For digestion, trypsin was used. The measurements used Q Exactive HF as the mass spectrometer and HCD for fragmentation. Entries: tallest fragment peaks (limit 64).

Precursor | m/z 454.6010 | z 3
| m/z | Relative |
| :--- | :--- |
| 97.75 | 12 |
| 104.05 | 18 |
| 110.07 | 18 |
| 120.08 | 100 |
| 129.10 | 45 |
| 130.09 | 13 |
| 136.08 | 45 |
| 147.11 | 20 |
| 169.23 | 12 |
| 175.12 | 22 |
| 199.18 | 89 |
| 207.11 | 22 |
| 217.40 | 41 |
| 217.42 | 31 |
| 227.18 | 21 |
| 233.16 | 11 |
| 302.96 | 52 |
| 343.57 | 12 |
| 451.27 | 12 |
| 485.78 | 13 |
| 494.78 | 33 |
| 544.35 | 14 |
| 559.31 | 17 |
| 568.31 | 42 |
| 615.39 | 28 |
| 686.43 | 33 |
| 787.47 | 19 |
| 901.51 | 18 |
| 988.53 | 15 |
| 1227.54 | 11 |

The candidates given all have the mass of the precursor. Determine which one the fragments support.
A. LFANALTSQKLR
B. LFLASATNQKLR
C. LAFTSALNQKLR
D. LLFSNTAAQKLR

LLFSNTAAQKLR, listed as D. Tally of matched b and y ions: 2 for A, 3 for B, 2 for C and 10 for D.

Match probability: 99%
Fragment ions: immonium F 120.08, y1 175.12, a2 199.18, b2 227.18, y8++ 451.27, y9-H2O++ 485.78, y9++ 494.78, y4 544.35, y10-H2O++ 559.31, y10++ 568.31, y5 615.39, y6 686.43, y7 787.47, y8 901.51